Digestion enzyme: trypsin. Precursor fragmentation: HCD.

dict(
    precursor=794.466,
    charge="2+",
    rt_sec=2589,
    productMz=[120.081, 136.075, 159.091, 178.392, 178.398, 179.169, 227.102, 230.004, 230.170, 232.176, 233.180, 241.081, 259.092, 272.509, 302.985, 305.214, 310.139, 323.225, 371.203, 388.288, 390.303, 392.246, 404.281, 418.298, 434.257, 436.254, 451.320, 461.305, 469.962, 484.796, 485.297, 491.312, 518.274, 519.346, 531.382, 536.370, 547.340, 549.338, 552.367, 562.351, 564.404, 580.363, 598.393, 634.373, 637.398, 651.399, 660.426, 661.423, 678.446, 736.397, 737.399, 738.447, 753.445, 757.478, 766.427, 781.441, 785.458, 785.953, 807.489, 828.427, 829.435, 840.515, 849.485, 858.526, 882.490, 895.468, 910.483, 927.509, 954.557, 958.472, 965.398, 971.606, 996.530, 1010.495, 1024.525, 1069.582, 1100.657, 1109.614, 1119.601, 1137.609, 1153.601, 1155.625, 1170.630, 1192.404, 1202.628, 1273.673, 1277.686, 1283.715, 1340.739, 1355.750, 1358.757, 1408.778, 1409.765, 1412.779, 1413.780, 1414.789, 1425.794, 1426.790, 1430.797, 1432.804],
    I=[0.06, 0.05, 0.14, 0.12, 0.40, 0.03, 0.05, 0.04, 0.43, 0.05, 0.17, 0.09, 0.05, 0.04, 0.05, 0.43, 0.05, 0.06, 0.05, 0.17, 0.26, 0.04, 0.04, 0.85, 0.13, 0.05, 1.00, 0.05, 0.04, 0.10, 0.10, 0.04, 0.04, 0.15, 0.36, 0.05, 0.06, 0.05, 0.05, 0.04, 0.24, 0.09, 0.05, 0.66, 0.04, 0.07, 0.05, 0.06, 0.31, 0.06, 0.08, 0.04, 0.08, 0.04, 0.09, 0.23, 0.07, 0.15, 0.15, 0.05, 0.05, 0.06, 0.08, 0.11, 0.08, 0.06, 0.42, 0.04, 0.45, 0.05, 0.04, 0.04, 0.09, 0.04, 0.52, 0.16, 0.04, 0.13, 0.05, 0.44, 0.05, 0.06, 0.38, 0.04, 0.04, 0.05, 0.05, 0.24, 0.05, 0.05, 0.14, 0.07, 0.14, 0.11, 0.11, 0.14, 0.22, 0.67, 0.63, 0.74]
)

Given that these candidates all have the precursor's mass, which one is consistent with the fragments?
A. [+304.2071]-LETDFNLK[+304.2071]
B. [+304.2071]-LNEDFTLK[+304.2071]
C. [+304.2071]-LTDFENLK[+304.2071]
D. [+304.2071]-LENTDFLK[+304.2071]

C fits best. b and y ion matches: 9 for A, 6 for B, 14 for C and 7 for D.

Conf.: very high
Fragment matches: y1 +K[+304.2071] 451.320 | y2 +L 564.404 | y3 +N 678.446 | y4 +E 807.489 | y5 +F 954.557 | y6 +D 1069.582 | y7 +T 1170.630 | b1 +[+304.2071]-L 418.298 | b2 +T 519.346 | b3 +D 634.373 | b4 +F 781.441 | b5 +E 910.483 | b6 +N 1024.525 | b7 +L 1137.609 | y3-NH3 661.423 | y7-NH3 1153.601 | b7-H2O 1119.601 | a1 390.303 | a4 753.445 | a5 882.490 | a6 996.530 | a7 1109.614 | precursor-H2O++ 785.458 | precursor-NH3++ 785.953 | imm F 120.081 | intact tag 305.214